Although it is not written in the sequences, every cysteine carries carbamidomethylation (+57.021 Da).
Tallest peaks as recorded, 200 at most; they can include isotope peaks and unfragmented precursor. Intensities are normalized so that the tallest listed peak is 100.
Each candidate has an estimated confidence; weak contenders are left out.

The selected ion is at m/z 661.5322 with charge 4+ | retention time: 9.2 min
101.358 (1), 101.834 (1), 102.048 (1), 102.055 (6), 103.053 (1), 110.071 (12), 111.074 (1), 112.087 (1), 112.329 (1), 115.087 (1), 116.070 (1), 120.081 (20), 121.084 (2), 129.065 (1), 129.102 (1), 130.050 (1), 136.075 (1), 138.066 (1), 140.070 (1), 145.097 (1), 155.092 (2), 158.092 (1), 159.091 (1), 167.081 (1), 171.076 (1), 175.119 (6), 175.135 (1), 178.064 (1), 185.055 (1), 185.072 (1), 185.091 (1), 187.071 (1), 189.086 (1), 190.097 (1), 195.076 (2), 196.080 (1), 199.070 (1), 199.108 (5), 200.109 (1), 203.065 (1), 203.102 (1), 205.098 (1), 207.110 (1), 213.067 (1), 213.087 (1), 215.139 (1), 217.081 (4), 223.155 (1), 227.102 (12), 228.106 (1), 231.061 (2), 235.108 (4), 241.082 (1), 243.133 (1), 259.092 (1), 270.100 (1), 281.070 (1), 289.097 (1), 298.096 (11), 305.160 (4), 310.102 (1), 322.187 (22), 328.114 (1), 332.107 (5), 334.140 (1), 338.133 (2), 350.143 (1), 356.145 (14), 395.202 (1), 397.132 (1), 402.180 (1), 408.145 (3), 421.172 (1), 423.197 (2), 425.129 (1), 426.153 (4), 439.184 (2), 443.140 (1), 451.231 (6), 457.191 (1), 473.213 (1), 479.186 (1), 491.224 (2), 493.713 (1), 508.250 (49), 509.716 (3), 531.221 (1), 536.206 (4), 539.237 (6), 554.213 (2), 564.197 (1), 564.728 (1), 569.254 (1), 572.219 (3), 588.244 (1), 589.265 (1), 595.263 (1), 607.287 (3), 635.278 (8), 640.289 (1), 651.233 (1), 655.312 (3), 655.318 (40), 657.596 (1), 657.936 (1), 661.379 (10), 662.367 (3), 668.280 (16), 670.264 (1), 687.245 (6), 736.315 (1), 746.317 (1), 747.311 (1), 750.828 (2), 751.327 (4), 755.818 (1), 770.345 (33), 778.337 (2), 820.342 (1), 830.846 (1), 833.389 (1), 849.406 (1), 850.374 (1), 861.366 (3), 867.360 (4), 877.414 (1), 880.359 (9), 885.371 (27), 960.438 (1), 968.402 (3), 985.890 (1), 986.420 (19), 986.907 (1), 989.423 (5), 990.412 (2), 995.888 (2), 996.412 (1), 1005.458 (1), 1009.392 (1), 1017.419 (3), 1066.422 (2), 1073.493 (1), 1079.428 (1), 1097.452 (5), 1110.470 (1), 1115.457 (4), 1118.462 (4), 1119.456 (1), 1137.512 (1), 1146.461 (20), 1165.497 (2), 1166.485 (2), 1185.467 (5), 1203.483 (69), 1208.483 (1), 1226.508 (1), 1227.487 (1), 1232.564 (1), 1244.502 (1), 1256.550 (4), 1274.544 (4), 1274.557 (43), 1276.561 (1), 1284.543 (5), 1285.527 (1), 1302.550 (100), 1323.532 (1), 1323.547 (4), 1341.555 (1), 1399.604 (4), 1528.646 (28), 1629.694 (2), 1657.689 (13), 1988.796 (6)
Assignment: HCQLEPDHEGVPEETDDFGEFR (confident, 99%)
Elemental formula: C112H159N31O42S; Calculated monoisotopic mass: 2642.0980 Da; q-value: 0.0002; Precursor neutral mass: 2642.100 Da
Identified fragments:
* 175.119 = y1 +R
* 322.187 = y2 +F
* 451.231 = y3 +E
* 508.250 = y4 +G
* 655.318 = y5 +F
* 770.345 = y6 +D
* 885.371 = y7 +D
* 986.420 = y8 +T
* 493.713 = y8^2
* 1115.457 = y9 +E
* 1244.502 = y10 +E
* 1341.555 = y11 +P
* 298.096 = b2 +HC
* 426.153 = b3 +Q
* 539.237 = b4 +L
* 668.280 = b5 +E
* 880.359 = b7 +PD
* 1017.419 = b8 +H
* 1146.461 = b9 +E
* 1203.483 = b10 +G
* 1302.550 = b11 +V
* 1399.604 = b12 +P
* 1528.646 = b13 +E
* 1657.689 = b14 +E
* 1988.796 = b17 +TDD
* 158.092 = y1-NH3
* 305.160 = y2-NH3
* 491.224 = y4-NH3
* 867.360 = y7-H2O
* 968.402 = y8-H2O
* 1097.452 = y9-H2O
* 1227.487 = y10-NH3
* 1323.547 = y11-H2O
* 408.145 = b3-H2O
* 564.728 = b9-H2O^2
* 1185.467 = b10-H2O
* 1284.543 = b11-H2O
* 1285.527 = b11-NH3
* 755.818 = b13-H2O^2
* 820.342 = b14-H2O^2
* 985.890 = b17-H2O^2
* 270.100 = a2
* 640.289 = a5
* 989.423 = a8
* 1118.462 = a9
* 1274.557 = a11
* 1629.694 = a14
* 185.091 = internal-PD-CO
* 187.071 = internal-EG
* 189.086 = internal-TD-CO
* 199.070 = internal-TD-H2O
* 199.108 = internal-EP-CO
* 203.065 = internal-DD-CO
* 205.098 = internal-FG
* 213.087 = internal-PD
* 215.139 = internal-LE-CO
* 217.081 = internal-TD
* 227.102 = internal-EP
* 231.061 = internal-DD
* 241.082 = internal-EE-H2O
* 243.133 = internal-LE
* 259.092 = internal-EE
* 289.097 = internal-CQ
* 332.107 = internal-TDD
* 334.140 = internal-FGE
* 338.133 = internal-PEE-H2O
* 350.143 = internal-PDH
* 356.145 = internal-PEE
* 402.180 = internal-CQL
* 423.197 = internal-HEGV
* 457.191 = internal-PEET
* 479.186 = internal-EPDH
* 531.221 = internal-CQLE
* 536.206 = internal-PDHEG
* 572.219 = internal-PEETD
* 635.278 = internal-PDHEGV
* 687.245 = internal-PEETDD
* 102.055 = imm. E
* 110.071 = imm. H
* 112.087 = imm. R-NH3
* 120.081 = imm. F
* 111.074 = imm. H M+1
* 121.084 = imm. F M+1
* 200.109 = internal-EP-CO M+1
* 228.106 = internal-EP M+1
* 1119.456 = a9 M+1

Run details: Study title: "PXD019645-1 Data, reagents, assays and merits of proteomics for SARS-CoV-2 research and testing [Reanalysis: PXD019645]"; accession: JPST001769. Enzyme used for proteolysis: trypsin. The instrument used was Orbitrap Fusion Lumos.